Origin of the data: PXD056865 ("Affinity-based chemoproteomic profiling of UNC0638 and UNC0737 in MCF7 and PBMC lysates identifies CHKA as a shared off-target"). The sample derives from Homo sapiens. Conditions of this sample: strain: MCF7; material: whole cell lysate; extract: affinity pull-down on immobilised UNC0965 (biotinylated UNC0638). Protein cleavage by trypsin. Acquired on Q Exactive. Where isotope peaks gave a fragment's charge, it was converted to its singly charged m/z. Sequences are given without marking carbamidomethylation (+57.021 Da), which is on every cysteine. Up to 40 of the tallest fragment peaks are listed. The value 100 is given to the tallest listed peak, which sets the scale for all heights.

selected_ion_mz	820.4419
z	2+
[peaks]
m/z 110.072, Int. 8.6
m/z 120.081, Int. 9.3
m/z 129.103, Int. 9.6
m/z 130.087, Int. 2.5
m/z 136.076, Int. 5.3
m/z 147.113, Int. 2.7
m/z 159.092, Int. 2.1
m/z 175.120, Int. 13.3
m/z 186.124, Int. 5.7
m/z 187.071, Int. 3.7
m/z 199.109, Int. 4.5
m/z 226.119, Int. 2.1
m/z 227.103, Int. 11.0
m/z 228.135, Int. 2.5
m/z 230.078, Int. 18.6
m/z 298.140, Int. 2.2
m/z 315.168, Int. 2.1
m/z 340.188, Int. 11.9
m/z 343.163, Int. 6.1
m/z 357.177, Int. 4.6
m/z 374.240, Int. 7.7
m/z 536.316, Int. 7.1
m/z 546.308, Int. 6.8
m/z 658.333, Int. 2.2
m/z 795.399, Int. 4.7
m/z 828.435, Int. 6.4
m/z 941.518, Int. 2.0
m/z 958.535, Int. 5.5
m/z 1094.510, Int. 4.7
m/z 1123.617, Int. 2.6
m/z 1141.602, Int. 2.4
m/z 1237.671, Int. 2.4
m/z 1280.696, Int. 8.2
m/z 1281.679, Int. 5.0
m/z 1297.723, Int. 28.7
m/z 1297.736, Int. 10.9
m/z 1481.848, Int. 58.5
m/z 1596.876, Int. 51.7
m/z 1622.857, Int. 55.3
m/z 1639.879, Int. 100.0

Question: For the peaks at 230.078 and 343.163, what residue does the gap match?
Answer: The spacing comes out at 113.085. That corresponds to leucine or isoleucine (L/I), residue mass 113.084.

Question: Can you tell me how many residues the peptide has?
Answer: Length: 15 residues.

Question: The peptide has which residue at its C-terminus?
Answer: R (arginine).

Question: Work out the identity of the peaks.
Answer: 175.120 y1 +R | 546.308 y5 | 958.535 y9 | 536.316 y10²⁺ +L | 1297.723 y12 +PE | 1481.848 y14 +AL | 230.078 b2 +[+43.0058]-DA | 343.163 b3 +L | 658.333 y6-NH3 | 828.435 y8-NH3 | 941.518 y9-NH3 | 1280.696 y12-NH3 | 315.168 a3 | 1639.879 prec | 340.188 int(LPE)

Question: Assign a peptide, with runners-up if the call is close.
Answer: [+43.0058]-DALPELLGLEAGSRR [0.85]

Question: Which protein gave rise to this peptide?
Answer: Ribosome biogenesis protein SLX9 homolog (SLX9, Q9NSI2), residues 149 to 163.